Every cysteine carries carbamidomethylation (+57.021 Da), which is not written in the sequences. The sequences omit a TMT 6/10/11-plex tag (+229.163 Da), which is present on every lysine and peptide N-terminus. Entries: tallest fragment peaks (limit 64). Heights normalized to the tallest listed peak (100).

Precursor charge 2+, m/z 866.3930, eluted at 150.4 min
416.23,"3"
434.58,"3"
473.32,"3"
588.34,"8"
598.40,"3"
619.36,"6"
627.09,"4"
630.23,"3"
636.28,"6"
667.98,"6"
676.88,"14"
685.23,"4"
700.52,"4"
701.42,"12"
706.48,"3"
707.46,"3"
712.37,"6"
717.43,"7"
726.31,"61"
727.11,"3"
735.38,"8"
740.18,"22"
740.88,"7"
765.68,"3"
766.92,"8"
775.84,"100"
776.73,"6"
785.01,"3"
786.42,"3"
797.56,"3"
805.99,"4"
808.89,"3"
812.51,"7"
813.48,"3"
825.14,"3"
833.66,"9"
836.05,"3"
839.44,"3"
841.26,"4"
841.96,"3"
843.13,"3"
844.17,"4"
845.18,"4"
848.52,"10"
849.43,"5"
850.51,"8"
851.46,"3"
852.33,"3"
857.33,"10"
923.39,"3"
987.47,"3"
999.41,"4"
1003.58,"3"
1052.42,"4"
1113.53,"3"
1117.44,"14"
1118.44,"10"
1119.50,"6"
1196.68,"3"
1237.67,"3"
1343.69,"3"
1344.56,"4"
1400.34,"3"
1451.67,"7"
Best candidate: GFNASGCEGQDVVY (confidence 0.90)
Calculated mass: 1730.7773 Da | Matched intensity: 10% | Bonds covered: 6 of 13 | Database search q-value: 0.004 | Taxon: Rattus norvegicus | Observed mass: 1730.771 Da | Peptide ends: one end was not made by the enzyme | Order taken from the database: G1-A4, G6-C7, G9-Q10, D11-V12, V13-Y14
Fragment assignments: y10 1113.53, b4 619.36, b5 706.48, b7 923.39, b8 1052.42, b10 1237.67, b12 1451.67, b2-H2O 416.23, a6 735.38, precursor-H2O^2 857.33

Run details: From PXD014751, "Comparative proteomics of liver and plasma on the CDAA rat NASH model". The analysed material came from Rattus norvegicus. The sample: strain: Han Wistar (RjHan:WI); time: 12 weeks on diet; diet: CDAA and CSAA animals mixed in one TMT plex. The proteins had been digested by trypsin. Spectra were acquired by CID fragmentation; the instrument was Orbitrap Fusion Lumos. The fragment scans are low resolution (about ±0.5 m/z).